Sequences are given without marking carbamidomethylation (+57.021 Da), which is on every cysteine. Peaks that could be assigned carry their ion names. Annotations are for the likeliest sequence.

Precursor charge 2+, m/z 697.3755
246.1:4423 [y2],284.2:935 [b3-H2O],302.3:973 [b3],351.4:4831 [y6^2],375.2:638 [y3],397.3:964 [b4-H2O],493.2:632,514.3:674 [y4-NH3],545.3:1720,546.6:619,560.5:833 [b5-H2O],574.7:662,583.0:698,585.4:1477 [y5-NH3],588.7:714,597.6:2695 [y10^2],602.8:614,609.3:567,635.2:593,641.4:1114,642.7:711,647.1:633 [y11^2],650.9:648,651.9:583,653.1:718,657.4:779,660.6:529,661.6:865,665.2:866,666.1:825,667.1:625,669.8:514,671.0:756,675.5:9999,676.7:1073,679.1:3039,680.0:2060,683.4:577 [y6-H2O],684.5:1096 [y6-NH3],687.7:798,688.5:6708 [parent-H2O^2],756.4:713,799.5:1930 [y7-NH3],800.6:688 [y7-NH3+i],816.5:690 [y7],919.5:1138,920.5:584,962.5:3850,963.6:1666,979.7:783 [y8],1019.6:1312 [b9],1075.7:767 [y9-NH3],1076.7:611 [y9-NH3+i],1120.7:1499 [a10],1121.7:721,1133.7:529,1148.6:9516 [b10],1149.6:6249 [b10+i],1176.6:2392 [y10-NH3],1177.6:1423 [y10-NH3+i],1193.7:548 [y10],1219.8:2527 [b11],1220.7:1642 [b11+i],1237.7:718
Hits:
#1 TVTIYDVAREAR [secure, 99%]
Calculated monoisotopic mass: 1392.7361 Da
Intensity explained: 58%
Bond coverage: 9 of 11
Protein: Catabolite control protein A (ccpA, P67655)
Species: Staphylococcus aureus
Residues whose order the peaks leave open: V7-R9

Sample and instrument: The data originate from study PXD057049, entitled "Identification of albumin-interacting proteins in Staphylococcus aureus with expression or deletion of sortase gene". organism=Staphylococcus aureus. Sample conditions: genotype: srtA deletion; treatment: albumin bait; extract: albumin pull-down. Digestion enzyme: trypsin. Instrument and fragmentation method: LTQ Orbitrap Elite, CID. Fragment m/z values are accurate only to about 0.5.